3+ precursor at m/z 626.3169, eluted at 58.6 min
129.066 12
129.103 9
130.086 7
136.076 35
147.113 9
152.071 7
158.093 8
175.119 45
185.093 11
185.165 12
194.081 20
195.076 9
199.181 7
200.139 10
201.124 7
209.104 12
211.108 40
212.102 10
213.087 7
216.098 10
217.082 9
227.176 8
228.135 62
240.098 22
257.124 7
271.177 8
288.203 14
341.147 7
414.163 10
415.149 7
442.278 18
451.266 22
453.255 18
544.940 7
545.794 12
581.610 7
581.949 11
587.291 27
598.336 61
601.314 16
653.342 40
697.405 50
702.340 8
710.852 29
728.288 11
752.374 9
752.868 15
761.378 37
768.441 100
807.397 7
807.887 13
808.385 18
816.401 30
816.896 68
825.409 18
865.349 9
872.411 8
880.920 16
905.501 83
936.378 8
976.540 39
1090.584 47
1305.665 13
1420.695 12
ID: VQQTDSQNAHAVFYLR
Certainty: near certain, 99%
Runners-up: n/a
Calculated mass: 1875.9228 Da
Measured neutral mass: 1875.929 Da
Matched peaks:
129.066 12 unknown
129.103 9 unknown
130.086 7 unknown
136.076 35 imm(Y)
147.113 9 unknown
152.071 7 unknown
158.093 8 y1-NH3
175.119 45 y1
185.093 11 unknown
185.165 12 unknown
194.081 20 unknown
195.076 9 unknown
199.181 7 unknown
200.139 10 a2
201.124 7 unknown
209.104 12 int. AH
211.108 40 b2-NH3
212.102 10 unknown
213.087 7 unknown
216.098 10 int. SQ
217.082 9 int. TD
227.176 8 unknown
228.135 62 b2
240.098 22 unknown
257.124 7 int. QQ
271.177 8 y2-NH3
288.203 14 y2
341.147 7 unknown
414.163 10 unknown
415.149 7 unknown
442.278 18 unknown
451.266 22 y3
453.255 18 y7²⁺
544.940 7 unknown
545.794 12 y9²⁺
581.610 7 unknown
581.949 11 unknown
587.291 27 unknown
598.336 61 y4
601.314 16 y10-NH3²⁺
653.342 40 y11²⁺
697.405 50 y5
702.340 8 y12-NH3²⁺
710.852 29 y12²⁺
728.288 11 unknown
752.374 9 y13-H2O²⁺
752.868 15 y13-NH3²⁺
761.378 37 y13²⁺
768.441 100 y6
807.397 7 unknown
807.887 13 unknown
808.385 18 unknown
816.401 30 y14-H2O²⁺
816.896 68 y14-NH3²⁺
825.409 18 y14²⁺
865.349 9 unknown
872.411 8 unknown
880.920 16 y15-NH3²⁺
905.501 83 y7
936.378 8 unknown
976.540 39 y8
1090.584 47 y9
1305.665 13 y11
1420.695 12 y12

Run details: Protease for the digest: trypsin. Fragmented by HCD.